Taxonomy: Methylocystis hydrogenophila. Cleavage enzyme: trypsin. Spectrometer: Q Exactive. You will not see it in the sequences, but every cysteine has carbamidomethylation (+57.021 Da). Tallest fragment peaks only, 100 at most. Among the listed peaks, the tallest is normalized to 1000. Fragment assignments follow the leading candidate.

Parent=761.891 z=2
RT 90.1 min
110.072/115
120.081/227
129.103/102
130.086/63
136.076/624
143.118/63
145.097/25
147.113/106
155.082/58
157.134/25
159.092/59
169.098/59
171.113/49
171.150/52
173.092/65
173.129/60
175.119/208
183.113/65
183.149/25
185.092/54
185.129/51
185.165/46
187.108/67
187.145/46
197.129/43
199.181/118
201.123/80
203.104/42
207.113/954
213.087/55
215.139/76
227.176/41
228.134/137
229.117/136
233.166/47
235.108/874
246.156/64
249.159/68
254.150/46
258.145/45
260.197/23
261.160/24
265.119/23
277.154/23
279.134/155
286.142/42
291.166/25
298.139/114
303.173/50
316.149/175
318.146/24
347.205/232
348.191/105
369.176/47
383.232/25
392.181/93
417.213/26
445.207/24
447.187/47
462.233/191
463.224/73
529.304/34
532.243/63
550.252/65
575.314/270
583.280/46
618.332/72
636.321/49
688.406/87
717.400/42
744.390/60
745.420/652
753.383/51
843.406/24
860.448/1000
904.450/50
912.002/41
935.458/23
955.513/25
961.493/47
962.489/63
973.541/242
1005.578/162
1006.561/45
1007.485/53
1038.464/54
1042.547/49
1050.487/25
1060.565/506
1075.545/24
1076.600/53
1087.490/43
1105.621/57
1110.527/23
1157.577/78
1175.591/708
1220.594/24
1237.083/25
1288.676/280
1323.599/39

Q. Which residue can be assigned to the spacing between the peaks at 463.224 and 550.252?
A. Subtraction gives 87.028, which matches the residue mass of serine (S) (87.032).

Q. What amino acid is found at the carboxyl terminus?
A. Arginine (R)

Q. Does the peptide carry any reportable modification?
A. No reportable modification.

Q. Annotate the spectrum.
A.
175.119	y1
246.156	y2
347.205	y3
462.233	y4
575.314	y5
688.406	y6
745.420	y7
860.448	y8
973.541	y9
1060.565	y10
1175.591	y11
1288.676	y12
235.108	b2
348.191	b3
463.224	b4
550.252	b5
1042.547	y10-H2O
1157.577	y11-H2O
445.207	b4-H2O
532.243	b5-H2O
207.113	a2
753.383	prec-NH3++
143.118	internal GL-CO
145.097	internal TA-CO
155.082	internal TA-H2O
171.113	internal GL
173.092	internal TA
173.129	internal SI-CO
183.113	internal SI-H2O
199.181	internal LI-CO
201.123	internal SI
227.176	internal LI
229.117	internal LD
249.159	internal YL-CO
277.154	internal YL
286.142	internal IDG
298.139	internal LDS-H2O
316.149	internal LDS
392.181	internal YLD
136.076	imm(Y)

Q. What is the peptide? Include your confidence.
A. AYLDSIDGLIDTAR
ID confidence: 0.99

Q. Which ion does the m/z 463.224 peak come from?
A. Peak m/z 463.224 -> b4: the first 4 residues (AYLD), charge 1+.

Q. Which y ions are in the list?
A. y1, y2, y3, y4, y5, y6, y7, y8, y9, y10, y11 and y12.